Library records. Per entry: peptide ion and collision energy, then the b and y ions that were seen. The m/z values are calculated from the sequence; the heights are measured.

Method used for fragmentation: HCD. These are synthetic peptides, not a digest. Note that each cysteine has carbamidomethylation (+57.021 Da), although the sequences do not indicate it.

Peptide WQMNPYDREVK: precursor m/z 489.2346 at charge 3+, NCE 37
147.113 350 y1
246.181 270 y2
266.166 20 y4(2+)
315.145 130 b2
405.211 30 y6(2+)
446.186 20 b3
453.738 689 y7(2+)
510.759 40 y8(2+)
531.325 260 y4
646.352 340 y5
809.415 390 y6
906.468 999 y7
1020.511 300 y8

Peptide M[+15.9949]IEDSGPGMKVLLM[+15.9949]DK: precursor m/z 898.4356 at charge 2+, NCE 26
261.127 500 b2
409.175 500 y3
505.196 500 b4
522.259 500 y4
635.343 500 y5
768.376 999 y14(2+)
1147.621 500 y10
1291.675 500 y12

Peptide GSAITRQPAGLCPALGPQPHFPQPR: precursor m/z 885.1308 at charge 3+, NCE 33
175.119 145 y1
216.098 26 b3
272.172 158 y2
329.182 53 b4
391.209 118 y6(2+)
439.735 250 y7(2+)
441.743 53 b9(2+)
470.254 53 b10(2+)
497.283 697 y4
526.796 53 b11(2+)
552.291 105 y9(2+)
580.802 171 y10(2+)
586.331 145 b6
606.811 105 b12(2+)
637.344 92 y11(2+)
644.352 381 y5
655.338 39 b13(2+)
690.856 66 b14(2+)
714.389 210 b7
721.389 145 y13(2+)
781.410 105 y6
878.463 999 y7
882.479 131 b9
939.501 237 b10
1005.521 66 b20(2+)
1006.522 79 y8
1052.585 421 b11
1103.574 473 y9
1160.596 880 y10
1212.615 394 b12
1273.680 250 y11
1344.717 79 y12
1380.705 171 b14
1441.770 302 y13
1493.789 105 b15
1550.811 158 b16

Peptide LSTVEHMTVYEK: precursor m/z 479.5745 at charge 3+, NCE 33
147.113 789 y1
201.123 719 b2
276.155 440 y2
439.219 599 y3
450.218 10 b8(2+)
454.221 699 y7(2+)
518.742 360 y8(2+)
538.287 200 y4
568.276 470 y9(2+)
618.800 539 y10(2+)
639.335 519 y5
645.805 10 b11(2+)
662.316 999 y11(2+)
770.375 649 y6
798.381 90 b7
907.434 579 y7
1036.477 460 y8
1135.545 120 y9

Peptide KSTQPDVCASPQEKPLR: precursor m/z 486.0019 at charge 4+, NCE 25
175.119 10 y1
317.182 10 b3
329.164 80 b6(2+)
378.698 50 b7(2+)
385.256 60 y3
395.873 190 y10(3+)
428.896 80 y11(3+)
434.256 330 y7(2+)
445.241 280 b4
458.713 10 b8(2+)
477.772 280 y8(2+)
499.589 310 y13(3+)
513.291 639 y9(2+)
513.351 30 y4
593.306 999 y10(2+)
642.393 20 y5
642.840 310 y11(2+)
657.320 450 b6
700.354 50 y12(2+)
748.880 30 y13(2+)
756.389 140 b7
770.452 10 y6
867.505 70 y7
954.537 20 y8
1025.574 10 y9

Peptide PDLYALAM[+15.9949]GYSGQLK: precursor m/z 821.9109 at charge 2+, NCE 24
147.113 100 y1
213.087 300 b2
260.197 100 y2
326.171 569 b3
388.255 30 y3
445.277 110 y4
489.234 340 b4
532.309 270 y5
560.271 539 b5
659.329 30 y12(2+)
673.356 480 b6
695.372 90 y6
715.871 70 y13(2+)
744.393 260 b7
752.394 440 y7
891.428 160 b8
899.429 539 y8
948.450 50 b9
970.466 999 y9
1083.550 639 y10
1111.513 80 b10
1154.587 609 y11
1198.545 60 b11
1317.651 250 y12
1383.625 50 b13
1430.735 70 y13
1496.709 40 b14
1545.762 10 y14

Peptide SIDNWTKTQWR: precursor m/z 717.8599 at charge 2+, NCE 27
175.119 182 y1
201.123 272 b2
316.150 182 b3
361.198 182 y2
430.193 182 b4
489.257 182 y3
503.267 91 y7(2+)
560.288 726 y8(2+)
590.305 636 y4
616.273 182 b5
617.802 999 y9(2+)
819.447 908 y6
1005.526 272 y7
1119.569 91 y8
1234.596 272 y9

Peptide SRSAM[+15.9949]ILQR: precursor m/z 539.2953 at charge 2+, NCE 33
175.119 999 y1
244.140 210 b2
303.178 260 y2
331.172 60 b3
374.213 70 y6(2+)
416.262 190 y3
529.346 210 y4
549.245 140 b5
662.329 290 b6
676.381 130 y5
747.418 90 y6
775.413 200 b7
834.450 330 y7
903.472 200 b8

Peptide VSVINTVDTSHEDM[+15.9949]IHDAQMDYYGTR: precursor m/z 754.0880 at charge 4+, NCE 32
175.119 296 y1
187.108 999 b2
276.167 37 y2
286.176 204 b3
333.188 148 y3
496.251 166 y4
659.315 555 y5
678.786 333 y11(2+)
747.337 55 b20(3+)
767.644 130 y19(3+)
774.342 259 y6
800.667 148 y20(3+)
808.845 92 y13(2+)
829.391 37 b15(2+)
866.359 185 y14(2+)
872.364 537 y22(3+)
905.382 333 y7
910.059 370 y23(3+)
930.880 148 y15(2+)
972.092 74 y25(3+)
999.409 240 y16(2+)
1033.441 314 y8
1042.925 222 y17(2+)
1093.449 166 y18(2+)
1104.478 407 y9
1150.963 426 y19(2+)
1200.497 148 y20(2+)
1219.505 518 y10
1251.021 148 y21(2+)
1259.547 74 b22(2+)
1308.042 148 y22(2+)
1356.564 259 y11
1364.584 55 y23(2+)
1469.648 37 y12
1616.683 37 y13